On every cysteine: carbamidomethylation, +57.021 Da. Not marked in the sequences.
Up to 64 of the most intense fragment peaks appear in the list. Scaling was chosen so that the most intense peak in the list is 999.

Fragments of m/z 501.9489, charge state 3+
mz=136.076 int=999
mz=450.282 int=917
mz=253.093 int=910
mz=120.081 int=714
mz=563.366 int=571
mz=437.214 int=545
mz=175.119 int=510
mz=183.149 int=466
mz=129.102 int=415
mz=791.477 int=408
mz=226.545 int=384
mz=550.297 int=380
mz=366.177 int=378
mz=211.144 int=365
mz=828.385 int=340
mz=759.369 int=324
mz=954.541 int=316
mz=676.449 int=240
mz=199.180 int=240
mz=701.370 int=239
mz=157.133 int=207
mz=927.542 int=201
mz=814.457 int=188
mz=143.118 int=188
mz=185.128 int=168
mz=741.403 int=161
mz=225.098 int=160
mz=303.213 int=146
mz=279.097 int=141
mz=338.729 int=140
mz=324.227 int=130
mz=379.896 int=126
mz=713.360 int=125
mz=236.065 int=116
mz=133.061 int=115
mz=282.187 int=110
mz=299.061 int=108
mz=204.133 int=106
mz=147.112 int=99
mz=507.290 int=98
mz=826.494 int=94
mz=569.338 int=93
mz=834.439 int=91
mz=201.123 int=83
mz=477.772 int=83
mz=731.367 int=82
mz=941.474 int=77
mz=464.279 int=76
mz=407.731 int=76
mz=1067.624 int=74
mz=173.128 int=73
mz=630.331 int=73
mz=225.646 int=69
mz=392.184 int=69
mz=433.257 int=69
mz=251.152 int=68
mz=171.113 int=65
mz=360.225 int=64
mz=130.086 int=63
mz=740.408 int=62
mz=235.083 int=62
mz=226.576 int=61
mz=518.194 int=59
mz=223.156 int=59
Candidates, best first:
* DHIAIYDLIFKR - confident, 99%
Modifications: none
Chemical formula: C71H110N18O18
Cleavages seen: 10 of 11
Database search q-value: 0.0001
Stretches of unproven order: D1-H2
Marked peaks: F immonium (120.081) | Y immonium (136.076) | int(IA-28) (157.133) | y1 (175.119) | int(IA) (185.128) | int(HI-28) (223.156) | a2 (225.098) | y3^2+ (225.646) | b2-18 (235.083) | int(HI) (251.152) | b2 (253.093) | int(YD) (279.097) | y4^2+ (282.187) | y2 (303.213) | y5^2+ (338.729) | b3 (366.177) | int(IYD) (392.184) | y3-17 (433.257) | b4 (437.214) | y3 (450.282) | y7^2+ (477.772) | b5 (550.297) | y4 (563.366) | y5 (676.449) | b6 (713.360) | y6 (791.477) | b7 (828.385) | b8 (941.474) | y7 (954.541) | y8 (1067.624)

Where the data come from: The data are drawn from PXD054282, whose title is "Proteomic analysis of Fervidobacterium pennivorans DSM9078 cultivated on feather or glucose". The sample comes from Fervidobacterium pennivorans DSM 9078. Experimental condition: strain: DSM 9078; genome: CP003260. The peptides come from proteins digested with trypsin. Run on Orbitrap Exploris 480.